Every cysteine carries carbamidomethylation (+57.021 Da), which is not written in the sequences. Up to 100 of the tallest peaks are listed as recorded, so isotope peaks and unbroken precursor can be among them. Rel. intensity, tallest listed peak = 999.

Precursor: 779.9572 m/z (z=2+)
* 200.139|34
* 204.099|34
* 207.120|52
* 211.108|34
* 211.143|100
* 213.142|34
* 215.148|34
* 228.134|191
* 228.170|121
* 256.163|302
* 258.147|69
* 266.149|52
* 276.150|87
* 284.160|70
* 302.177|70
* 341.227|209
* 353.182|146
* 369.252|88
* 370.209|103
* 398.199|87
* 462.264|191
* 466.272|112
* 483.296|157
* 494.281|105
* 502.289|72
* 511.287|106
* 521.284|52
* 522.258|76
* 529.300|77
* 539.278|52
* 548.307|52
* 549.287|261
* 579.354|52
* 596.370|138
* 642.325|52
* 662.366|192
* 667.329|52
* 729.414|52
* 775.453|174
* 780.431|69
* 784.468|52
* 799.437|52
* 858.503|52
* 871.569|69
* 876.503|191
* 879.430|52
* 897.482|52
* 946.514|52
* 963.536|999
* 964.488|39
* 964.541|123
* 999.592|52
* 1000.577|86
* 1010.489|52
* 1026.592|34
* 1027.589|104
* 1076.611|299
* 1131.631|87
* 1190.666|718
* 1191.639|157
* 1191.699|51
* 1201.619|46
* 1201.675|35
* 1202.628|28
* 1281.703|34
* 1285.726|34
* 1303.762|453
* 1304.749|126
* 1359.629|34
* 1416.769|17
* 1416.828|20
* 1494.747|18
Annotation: 276.15: y2, 462.26: y4, 549.29: y5, 662.37: y6, 775.45: y7, 876.50: y8, 963.54: y9, 1076.61: y10, 1190.67: y11, 1303.76: y12, 1416.83: y13, 256.16: b3, 369.25: b4, 483.30: b5, 596.37: b6, 784.47: b8, 258.15: y2-H2O, 858.50: y8-H2O, 946.51: y9-NH3, 1285.73: y12-H2O, 466.27: b5-NH3, 579.35: b6-NH3, 228.17: a3, 200.14: internal IN-CO, 228.13: internal IN, 964.54: y9 13C
Best hit: AAIINISTLLSSVEK (prob. 99%)
Theoretical neutral mass: 1557.8978 Da

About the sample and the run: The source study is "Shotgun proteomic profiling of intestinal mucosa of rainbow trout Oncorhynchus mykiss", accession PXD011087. Organism: Oncorhynchus mykiss. Experimental condition: material: posterior intestinal mucosa; treatment: mock exposure (sterile tryptic soya broth); time: 3 days post exposure; extract: FASP tryptic digest. Peptides were generated by digestion with trypsin. For these measurements the instrument was TripleTOF 5600.